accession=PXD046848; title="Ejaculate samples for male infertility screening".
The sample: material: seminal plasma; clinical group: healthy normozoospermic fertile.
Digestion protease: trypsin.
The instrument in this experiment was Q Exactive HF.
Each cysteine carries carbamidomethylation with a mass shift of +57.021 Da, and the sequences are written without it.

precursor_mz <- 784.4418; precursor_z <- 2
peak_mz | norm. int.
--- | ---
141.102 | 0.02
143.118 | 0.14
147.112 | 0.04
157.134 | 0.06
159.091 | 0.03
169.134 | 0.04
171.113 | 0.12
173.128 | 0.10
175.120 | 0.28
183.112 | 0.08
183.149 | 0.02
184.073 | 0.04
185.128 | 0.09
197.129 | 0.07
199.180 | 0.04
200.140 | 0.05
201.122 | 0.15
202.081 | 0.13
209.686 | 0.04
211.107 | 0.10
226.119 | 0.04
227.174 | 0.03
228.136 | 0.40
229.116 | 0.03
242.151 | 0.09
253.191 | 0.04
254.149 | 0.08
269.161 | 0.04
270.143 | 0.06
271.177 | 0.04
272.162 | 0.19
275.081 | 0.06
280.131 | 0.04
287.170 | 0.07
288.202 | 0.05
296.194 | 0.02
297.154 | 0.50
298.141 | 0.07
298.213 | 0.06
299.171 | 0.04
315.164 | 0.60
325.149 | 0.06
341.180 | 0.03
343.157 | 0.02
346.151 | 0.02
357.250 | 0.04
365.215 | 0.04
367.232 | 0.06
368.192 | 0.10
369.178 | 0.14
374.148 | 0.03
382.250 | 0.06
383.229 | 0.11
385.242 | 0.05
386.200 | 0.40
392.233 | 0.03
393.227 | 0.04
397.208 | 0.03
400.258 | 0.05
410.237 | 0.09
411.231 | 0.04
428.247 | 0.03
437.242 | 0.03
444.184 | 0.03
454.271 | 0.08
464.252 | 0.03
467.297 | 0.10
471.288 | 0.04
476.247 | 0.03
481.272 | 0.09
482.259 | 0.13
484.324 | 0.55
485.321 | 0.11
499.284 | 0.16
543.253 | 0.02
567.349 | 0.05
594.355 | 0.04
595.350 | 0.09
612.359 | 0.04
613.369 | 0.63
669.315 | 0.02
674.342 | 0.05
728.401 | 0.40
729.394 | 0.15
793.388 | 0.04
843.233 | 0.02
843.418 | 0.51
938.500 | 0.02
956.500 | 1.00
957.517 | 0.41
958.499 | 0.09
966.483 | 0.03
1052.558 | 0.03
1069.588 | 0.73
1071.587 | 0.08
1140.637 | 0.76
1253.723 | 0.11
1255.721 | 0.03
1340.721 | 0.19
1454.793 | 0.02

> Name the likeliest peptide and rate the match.
INSLAILDDEPVIR
Reliability: 99%
Competing matches: none

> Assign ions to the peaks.
175.120 = y1, 288.202 = y2, 484.324 = y4, 613.369 = y5, 728.401 = y6, 843.418 = y7, 956.500 = y8, 1069.588 = y9, 1140.637 = y10, 1253.723 = y11, 1340.721 = y12, 1454.793 = y13, 228.136 = b2, 315.164 = b3, 428.247 = b4, 499.284 = b5, 612.359 = b6, 271.177 = y2-NH3, 467.297 = y4-NH3, 1052.558 = y9-NH3, 211.107 = b2-NH3, 297.154 = b3-H2O, 298.141 = b3-NH3, 410.237 = b4-H2O, 411.231 = b4-NH3, 481.272 = b5-H2O, 482.259 = b5-NH3, 594.355 = b6-H2O, 595.350 = b6-NH3, 938.500 = b9-NH3, 200.140 = a2, 287.170 = a3, 471.288 = a5, 157.134 = internal-LA-CO, 169.134 = internal-PV-CO, 173.128 = internal-SL-CO, 183.112 = internal-SL-H2O, 184.073 = internal-NS-H2O, 185.128 = internal-LA, 197.129 = internal-PV, 199.180 = internal-IL-CO, 201.122 = internal-SL, 202.081 = internal-NS, 227.174 = internal-IL, 254.149 = internal-SLA-H2O, 272.162 = internal-SLA, 298.213 = internal-LAI, 385.242 = internal-SLAI, 386.200 = internal-NSLA